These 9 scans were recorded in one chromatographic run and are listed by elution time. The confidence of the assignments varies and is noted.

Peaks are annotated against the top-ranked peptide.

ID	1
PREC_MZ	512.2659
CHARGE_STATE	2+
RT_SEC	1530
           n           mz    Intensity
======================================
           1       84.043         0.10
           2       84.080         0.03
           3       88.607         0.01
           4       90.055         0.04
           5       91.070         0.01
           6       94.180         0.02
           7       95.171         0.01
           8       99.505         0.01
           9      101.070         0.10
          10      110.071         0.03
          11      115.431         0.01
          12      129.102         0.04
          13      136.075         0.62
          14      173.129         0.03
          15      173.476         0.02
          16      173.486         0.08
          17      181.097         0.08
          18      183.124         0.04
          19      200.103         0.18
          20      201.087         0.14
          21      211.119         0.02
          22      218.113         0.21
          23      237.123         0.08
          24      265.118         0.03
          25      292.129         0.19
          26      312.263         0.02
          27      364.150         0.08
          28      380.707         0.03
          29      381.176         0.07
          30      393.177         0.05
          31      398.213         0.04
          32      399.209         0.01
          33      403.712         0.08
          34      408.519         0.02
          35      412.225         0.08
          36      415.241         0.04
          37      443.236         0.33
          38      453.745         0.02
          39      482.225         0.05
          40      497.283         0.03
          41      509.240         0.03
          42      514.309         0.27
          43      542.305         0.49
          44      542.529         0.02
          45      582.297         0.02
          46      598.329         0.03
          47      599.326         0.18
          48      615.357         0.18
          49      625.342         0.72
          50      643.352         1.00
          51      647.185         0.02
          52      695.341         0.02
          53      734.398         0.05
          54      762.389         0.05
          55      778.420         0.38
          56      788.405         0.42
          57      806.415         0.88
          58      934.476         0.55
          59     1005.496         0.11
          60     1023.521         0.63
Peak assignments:
- 90.055: y(1) +A
- 218.113: y(2) +Q
- 381.176: y(3) +Y
- 482.225: y(4) +T
- 695.341: y(6) +NV
- 443.236: b(4)
- 542.305: b(5) +V
- 643.352: b(6) +T
- 806.415: b(7) +Y
- 403.712: b(7)^2+
- 934.476: b(8) +Q
- 200.103: y(2)-H2O
- 201.087: y(2)-NH3
- 364.150: y(3)-NH3
- 211.119: b(2)-NH3
- 625.342: b(6)-H2O
- 788.405: b(7)-H2O
- 415.241: a(4)
- 514.309: a(5)
- 615.357: a(6)
- 778.420: a(7)
- 1023.521: precursor
- 237.123: internal TY-CO
- 265.118: internal TY
- 292.129: internal YQ
- 393.177: internal TYQ
- 84.043: immonium Q-NH3
- 101.070: immonium Q
- 136.075: immonium Y
Match: RATNVTYQA
Confidence: highly likely
Runners-up: nothing close
Modified residues: none; Precursor mass error: +2.7 ppm; Share of listed intensity explained: 87%; Source protein: Bifunctional 3'-phosphoadenosine 5'-phosphosulfate synthase 1 (PAPSS1, O43252); Precursor neutral mass: 1022.517 Da

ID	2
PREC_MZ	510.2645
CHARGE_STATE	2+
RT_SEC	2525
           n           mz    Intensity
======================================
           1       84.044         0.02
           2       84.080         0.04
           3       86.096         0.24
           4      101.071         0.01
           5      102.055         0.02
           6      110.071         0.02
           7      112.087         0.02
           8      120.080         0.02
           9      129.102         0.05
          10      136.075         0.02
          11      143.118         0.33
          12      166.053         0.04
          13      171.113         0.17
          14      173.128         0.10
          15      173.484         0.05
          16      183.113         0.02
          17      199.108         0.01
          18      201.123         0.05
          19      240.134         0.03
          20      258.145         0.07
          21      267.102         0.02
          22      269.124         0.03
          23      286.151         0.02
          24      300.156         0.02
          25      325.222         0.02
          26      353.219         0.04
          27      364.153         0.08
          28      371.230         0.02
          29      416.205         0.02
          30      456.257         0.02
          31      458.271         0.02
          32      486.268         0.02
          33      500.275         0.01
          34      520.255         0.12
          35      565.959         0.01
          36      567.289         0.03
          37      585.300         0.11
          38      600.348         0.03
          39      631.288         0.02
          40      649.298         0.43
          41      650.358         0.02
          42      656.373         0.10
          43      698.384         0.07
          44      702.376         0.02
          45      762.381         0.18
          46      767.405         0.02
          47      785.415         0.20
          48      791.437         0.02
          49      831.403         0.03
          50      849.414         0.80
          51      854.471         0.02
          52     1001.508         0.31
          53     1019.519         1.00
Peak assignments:
- 166.053: y(1) +M[Oxidation]
- 267.102: y(2) +T
- 364.153: y(3) +P
- 520.255: y(4) +R
- 649.298: y(5) +E
- 762.381: y(6) +L
- 849.414: y(7) +S
- 171.113: b(2) +GL
- 258.145: b(3) +S
- 371.230: b(4) +L
- 500.275: b(5) +E
- 656.373: b(6) +R
- 854.471: b(8) +PT
- 300.156: y(3)-CH4SO
- 456.257: y(4)-CH4SO
- 585.300: y(5)-CH4SO
- 631.288: y(5)-H2O
- 698.384: y(6)-CH4SO
- 785.415: y(7)-CH4SO
- 831.403: y(7)-H2O
- 416.205: y(7)-H2O^2+
- 240.134: b(3)-H2O
- 353.219: b(4)-H2O
- 143.118: a(2)
- 1019.519: precursor
- 173.128: internal LS-CO
- 183.113: internal LS-H2O
- 199.108: internal PT
- 201.123: internal LS
- 286.151: internal ER
- 486.268: internal SLER
- 84.044: immonium E-H2O
- 86.096: immonium L/I
- 102.055: immonium E
- 112.087: immonium R-NH3
Match: GLSLERPTM[Oxidation]
Confidence: almost certain
Runners-up: nothing close
Modified residues: oxidation on M9; Precursor mass error: +2.7 ppm; Share of listed intensity explained: 86%; Source protein: Phenylalanine--tRNA ligase alpha subunit (FARSA, Q9Y285); Precursor neutral mass: 1018.514 Da

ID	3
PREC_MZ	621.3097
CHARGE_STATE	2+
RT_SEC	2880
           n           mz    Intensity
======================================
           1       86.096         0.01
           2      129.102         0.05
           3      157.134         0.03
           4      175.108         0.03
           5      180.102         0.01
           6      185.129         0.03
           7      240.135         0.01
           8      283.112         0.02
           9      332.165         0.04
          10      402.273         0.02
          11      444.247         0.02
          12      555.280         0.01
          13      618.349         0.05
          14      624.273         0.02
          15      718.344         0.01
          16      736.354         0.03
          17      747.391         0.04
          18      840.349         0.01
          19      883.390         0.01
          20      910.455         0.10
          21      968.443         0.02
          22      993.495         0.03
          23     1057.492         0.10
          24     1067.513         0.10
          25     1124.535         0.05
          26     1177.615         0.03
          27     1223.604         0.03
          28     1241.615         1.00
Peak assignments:
- 175.108: y(2) +GV
- 402.273: y(4) +KV
- 618.349: y(6) +SE
- 747.391: y(7) +E
- 910.455: y(8) +Y
- 1057.492: y(9) +M[Oxidation]
- 185.129: b(2) +AL
- 332.165: b(3) +M[Oxidation]
- 624.273: b(5) +YE
- 840.349: b(7) +SE
- 968.443: b(8) +K
- 1067.513: b(9) +V
- 1124.535: b(10) +G
- 993.495: y(9)-CH4SO
- 157.134: a(2)
- 1241.615: precursor
- 444.247: internal SEKV
- 86.096: immonium L/I
Match: ALM[Oxidation]YESEKVGV
Confidence: almost certain
Runners-up: nothing close
Modified residues: oxidation on M3; Precursor mass error: +3.1 ppm; Share of listed intensity explained: 88%; Source protein: Synaptosomal-associated protein 29 (SNAP29, O95721); Precursor neutral mass: 1240.605 Da

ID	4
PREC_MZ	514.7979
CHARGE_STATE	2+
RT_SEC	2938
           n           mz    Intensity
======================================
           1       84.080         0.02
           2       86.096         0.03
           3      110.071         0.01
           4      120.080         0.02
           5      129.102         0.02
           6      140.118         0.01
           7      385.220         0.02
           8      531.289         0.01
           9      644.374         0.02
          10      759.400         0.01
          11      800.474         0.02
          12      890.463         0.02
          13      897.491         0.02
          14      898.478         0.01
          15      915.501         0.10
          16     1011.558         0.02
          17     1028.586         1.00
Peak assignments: none
Match: unassigned
Precursor neutral mass: 1027.581 Da

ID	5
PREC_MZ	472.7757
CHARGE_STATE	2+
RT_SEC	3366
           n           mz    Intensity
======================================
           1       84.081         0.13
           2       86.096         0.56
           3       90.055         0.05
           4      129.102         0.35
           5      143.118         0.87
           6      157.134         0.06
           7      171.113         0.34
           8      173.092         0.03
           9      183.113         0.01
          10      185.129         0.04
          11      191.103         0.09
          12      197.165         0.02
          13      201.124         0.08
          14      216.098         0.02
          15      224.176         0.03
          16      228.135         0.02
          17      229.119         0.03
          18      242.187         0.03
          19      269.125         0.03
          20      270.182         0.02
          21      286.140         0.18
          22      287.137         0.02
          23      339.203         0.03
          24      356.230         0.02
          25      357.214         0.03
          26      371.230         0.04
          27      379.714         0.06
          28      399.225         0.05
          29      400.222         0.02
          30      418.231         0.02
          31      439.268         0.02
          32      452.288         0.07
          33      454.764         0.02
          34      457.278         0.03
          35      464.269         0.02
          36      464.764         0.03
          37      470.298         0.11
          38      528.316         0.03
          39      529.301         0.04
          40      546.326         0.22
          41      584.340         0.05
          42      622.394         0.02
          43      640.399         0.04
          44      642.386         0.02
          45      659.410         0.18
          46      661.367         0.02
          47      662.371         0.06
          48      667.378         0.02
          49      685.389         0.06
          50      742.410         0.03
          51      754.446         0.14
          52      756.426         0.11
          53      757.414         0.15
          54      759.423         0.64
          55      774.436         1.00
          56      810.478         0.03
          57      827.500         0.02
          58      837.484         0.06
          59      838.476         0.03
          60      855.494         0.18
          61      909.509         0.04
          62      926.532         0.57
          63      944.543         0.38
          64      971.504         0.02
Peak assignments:
- 90.055: y(1) +A
- 191.103: y(2) +T
- 418.231: y(4) +LN
- 546.326: y(5) +K
- 659.410: y(6) +I
- 774.436: y(7) +D
- 171.113: b(2) +GL
- 286.140: b(3) +D
- 399.225: b(4) +I
- 640.399: b(6) +KL
- 754.446: b(7) +N
- 855.494: b(8) +T
- 173.092: y(2)-H2O
- 287.137: y(3)-H2O
- 400.222: y(4)-H2O
- 528.316: y(5)-H2O
- 529.301: y(5)-NH3
- 642.386: y(6)-NH3
- 756.426: y(7)-H2O
- 757.414: y(7)-NH3
- 622.394: b(6)-H2O
- 837.484: b(8)-H2O
- 838.476: b(8)-NH3
- 143.118: a(2)
- 371.230: a(4)
- 827.500: a(8)
- 944.543: precursor
- 201.124: internal LD-CO
- 216.098: internal NT
- 228.135: internal LN
- 229.119: internal LD
- 242.187: internal IK
- 356.230: internal KLN
- 357.214: internal DIK
- 457.278: internal KLNT
- 470.298: internal LDIK
- 84.081: immonium K-NH3
- 86.096: immonium L/I
Match: GLDIKLNTA
Confidence: almost certain
Runners-up: nothing close
Modified residues: none; Precursor mass error: +3.2 ppm; Share of listed intensity explained: 70%; Source protein: Lysine-specific histone demethylase 1A (KDM1A, O60341); Precursor neutral mass: 943.537 Da

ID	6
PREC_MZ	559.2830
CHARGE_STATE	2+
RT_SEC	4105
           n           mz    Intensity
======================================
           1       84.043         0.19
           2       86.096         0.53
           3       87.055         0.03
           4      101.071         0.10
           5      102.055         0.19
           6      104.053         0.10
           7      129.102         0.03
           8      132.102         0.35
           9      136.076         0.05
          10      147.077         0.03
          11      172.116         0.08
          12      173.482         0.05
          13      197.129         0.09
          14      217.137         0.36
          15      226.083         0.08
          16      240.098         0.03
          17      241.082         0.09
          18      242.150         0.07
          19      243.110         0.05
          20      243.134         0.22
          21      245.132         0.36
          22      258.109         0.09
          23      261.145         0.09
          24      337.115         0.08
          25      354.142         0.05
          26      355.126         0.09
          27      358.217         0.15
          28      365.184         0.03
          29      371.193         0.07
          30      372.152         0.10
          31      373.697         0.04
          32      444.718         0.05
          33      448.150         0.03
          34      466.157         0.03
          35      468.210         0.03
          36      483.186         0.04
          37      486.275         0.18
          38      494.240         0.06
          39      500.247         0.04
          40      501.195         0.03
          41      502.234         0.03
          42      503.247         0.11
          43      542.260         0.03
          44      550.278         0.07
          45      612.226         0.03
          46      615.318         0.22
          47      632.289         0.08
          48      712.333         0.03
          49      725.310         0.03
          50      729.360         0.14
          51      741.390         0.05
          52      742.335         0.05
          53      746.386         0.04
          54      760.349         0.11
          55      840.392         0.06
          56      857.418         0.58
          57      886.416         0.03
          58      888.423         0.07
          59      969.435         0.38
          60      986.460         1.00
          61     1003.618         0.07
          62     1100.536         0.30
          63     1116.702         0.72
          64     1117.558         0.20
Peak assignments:
- 132.102: y(1) +L
- 261.145: y(2) +E
- 503.247: y(4) +NQ
- 632.289: y(5) +E
- 760.349: y(6) +Q
- 245.132: b(2) +ML
- 358.217: b(3) +I
- 486.275: b(4) +Q
- 615.318: b(5) +E
- 729.360: b(6) +N
- 857.418: b(7) +Q
- 986.460: b(8) +E
- 243.134: y(2)-H2O
- 371.193: y(3)-H2O
- 742.335: y(6)-H2O
- 712.333: b(6)-NH3
- 840.392: b(7)-NH3
- 969.435: b(8)-NH3
- 217.137: a(2)
- 550.278: precursor-H2O^2+
- 1117.558: precursor
- 240.098: internal QE-H2O
- 242.150: internal IQ
- 243.110: internal NQ
- 258.109: internal QE
- 354.142: internal QEN-H2O
- 372.152: internal QEN
- 501.195: internal ENQE
- 84.043: immonium E-H2O
- 86.096: immonium L/I
- 87.055: immonium N
- 101.071: immonium Q
- 102.055: immonium E
- 104.053: immonium M
Match: MLIQENQEL
Confidence: almost certain
Runners-up: nothing close
Modified residues: none; Precursor mass error: +2.6 ppm; Share of listed intensity explained: 73%; Source protein: Pre-mRNA-splicing regulator WTAP (WTAP, Q15007); Precursor neutral mass: 1116.551 Da

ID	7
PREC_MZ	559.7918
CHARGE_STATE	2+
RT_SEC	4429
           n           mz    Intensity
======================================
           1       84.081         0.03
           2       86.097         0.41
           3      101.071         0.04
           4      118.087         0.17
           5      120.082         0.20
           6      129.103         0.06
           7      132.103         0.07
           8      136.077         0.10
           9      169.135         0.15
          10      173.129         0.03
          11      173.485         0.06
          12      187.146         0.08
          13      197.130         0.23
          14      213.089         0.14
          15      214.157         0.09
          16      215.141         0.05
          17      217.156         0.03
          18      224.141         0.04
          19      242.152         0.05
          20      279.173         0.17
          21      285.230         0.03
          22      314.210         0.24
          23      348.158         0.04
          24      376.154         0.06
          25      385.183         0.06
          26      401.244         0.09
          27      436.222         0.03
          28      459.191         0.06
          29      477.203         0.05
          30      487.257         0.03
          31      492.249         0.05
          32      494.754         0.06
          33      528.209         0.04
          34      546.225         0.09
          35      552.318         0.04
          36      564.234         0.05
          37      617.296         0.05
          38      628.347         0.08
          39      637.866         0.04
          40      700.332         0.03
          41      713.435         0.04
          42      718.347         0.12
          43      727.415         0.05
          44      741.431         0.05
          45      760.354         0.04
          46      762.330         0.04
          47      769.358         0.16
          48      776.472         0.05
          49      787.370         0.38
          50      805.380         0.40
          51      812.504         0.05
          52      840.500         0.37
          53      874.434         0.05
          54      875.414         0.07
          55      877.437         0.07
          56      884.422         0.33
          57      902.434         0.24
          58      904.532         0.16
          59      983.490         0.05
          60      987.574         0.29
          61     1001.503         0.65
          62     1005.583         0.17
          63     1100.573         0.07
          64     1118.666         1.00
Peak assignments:
- 118.087: y(1) +V
- 217.156: y(2) +V
- 314.210: y(3) +P
- 401.244: y(4) +S
- 877.437: y(8)
- 242.152: b(2) +QL
- 617.296: b(5) +PDY
- 718.347: b(6) +T
- 805.380: b(7) +S
- 902.434: b(8) +P
- 1001.503: b(9) +V
- 224.141: b(2)-H2O
- 436.222: b(4)-H2O
- 700.332: b(6)-H2O
- 787.370: b(7)-H2O
- 884.422: b(8)-H2O
- 983.490: b(9)-H2O
- 101.071: a(1)
- 214.157: a(2)
- 874.434: a(8)
- 169.135: internal PV-CO
- 197.130: internal PV
- 213.089: internal PD
- 376.154: internal PDY
- 477.203: internal PDYT
- 564.234: internal PDYTS
- 86.097: immonium L/I
- 136.077: immonium Y
Match: QLPDYTSPVV
Confidence: almost certain
Runners-up: nothing close
Modified residues: none; Precursor mass error: +3.1 ppm; Share of listed intensity explained: 52%; Source protein: Developmentally-regulated GTP-binding protein 1 (DRG1, Q9Y295); Precursor neutral mass: 1117.569 Da

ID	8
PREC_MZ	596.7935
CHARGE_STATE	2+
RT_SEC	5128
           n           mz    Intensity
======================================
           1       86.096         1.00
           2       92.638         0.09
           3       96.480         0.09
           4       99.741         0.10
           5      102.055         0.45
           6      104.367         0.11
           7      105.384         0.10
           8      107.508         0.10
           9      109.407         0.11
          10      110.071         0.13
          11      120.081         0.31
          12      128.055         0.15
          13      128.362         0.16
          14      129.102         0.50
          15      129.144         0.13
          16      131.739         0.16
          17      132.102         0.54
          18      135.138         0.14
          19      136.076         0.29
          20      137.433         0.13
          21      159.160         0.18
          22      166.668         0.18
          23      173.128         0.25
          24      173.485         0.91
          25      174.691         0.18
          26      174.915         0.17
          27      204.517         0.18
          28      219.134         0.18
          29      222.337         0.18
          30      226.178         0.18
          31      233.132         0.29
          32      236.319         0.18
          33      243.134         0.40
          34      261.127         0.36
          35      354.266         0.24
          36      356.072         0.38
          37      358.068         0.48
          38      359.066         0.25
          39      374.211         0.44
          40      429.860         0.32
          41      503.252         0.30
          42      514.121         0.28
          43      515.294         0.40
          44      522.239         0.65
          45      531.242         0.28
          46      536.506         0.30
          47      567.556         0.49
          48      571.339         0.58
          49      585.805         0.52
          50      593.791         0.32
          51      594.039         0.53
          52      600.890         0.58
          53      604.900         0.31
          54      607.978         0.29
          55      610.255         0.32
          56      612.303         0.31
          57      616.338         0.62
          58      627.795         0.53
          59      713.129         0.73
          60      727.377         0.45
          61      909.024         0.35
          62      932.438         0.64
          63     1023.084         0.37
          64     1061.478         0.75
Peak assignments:
- 132.102: y(1) +L
- 261.127: b(2) +M[Oxidation]L
- 374.211: b(3) +L
- 503.252: b(4) +E
- 616.338: b(5) +I
- 932.438: b(8) +DNS
- 1061.478: b(9) +E
- 243.134: y(2)-H2O
- 233.132: a(2)
- 86.096: immonium L/I
- 102.055: immonium E
Match: M[Oxidation]LLEIDNSEL
Confidence: highly likely
Runners-up: nothing close
Modified residues: oxidation on M1; Precursor mass error: +2.6 ppm; Share of listed intensity explained: 27%; Precursor neutral mass: 1191.572 Da

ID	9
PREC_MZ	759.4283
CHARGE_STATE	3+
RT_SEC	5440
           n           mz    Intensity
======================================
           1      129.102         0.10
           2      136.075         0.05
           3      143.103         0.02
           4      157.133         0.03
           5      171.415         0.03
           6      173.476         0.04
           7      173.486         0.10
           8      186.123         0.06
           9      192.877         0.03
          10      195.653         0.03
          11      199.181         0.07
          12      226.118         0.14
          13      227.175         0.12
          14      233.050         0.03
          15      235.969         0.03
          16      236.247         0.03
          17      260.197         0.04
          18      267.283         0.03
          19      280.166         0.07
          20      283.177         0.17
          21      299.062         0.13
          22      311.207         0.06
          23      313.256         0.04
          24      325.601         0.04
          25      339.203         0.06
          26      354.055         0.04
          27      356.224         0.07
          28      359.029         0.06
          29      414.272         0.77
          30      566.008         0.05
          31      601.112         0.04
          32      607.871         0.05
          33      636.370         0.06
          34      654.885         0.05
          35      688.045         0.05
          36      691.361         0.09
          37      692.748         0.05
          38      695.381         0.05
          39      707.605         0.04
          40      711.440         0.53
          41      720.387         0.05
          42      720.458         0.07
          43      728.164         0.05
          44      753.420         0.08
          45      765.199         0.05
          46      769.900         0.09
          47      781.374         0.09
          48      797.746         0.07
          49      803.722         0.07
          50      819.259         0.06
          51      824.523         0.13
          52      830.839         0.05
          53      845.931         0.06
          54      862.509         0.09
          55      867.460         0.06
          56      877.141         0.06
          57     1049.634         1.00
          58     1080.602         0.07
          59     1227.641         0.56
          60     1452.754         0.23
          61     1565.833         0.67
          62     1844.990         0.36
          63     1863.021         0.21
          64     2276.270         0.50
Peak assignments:
- 260.197: y(2) +KI
- 414.272: y(4) +PG
- 711.440: y(7) +PSL
- 356.224: y(7)^2+
- 824.523: y(8) +L
- 1049.634: y(11) +PGA
- 227.175: b(2) +IL
- 1080.602: b(12)
- 1227.641: b(13) +M[Oxidation]
- 1452.754: b(16) +PGA
- 1565.833: b(17) +L
- 862.509: b(9)-NH3
- 1844.990: b(20)-H2O
- 199.181: a(2)
- 753.420: precursor-H2O^3+
- 2276.270: precursor
- 186.123: internal GK
- 226.118: internal PGA
- 283.177: internal PGK
- 339.203: internal PGAL
Match: ILLGPNTGLSGGM[Oxidation]PGALPSLPGKI
Confidence: highly likely
Runners-up: nothing close
Modified residues: oxidation on M13; Precursor mass error: +0.9 ppm; Share of listed intensity explained: 69%; Source protein: Mitochondrial import receptor subunit TOM22 homolog (TOMM22, Q9NS69); Precursor neutral mass: 2275.263 Da

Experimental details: The sample under study is from Homo sapiens. The sample: run type: fraction series; strain: SK-N-MC expressing HLA-A*02:01; material: cells; health: Ewing sarcoma; treatment: untreated; extract: HLA class I peptides (bb7.2 immunoprecipitation); fraction: 9. A protease was not used on the sample before the peptides were measured. Source instrument: Orbitrap Fusion.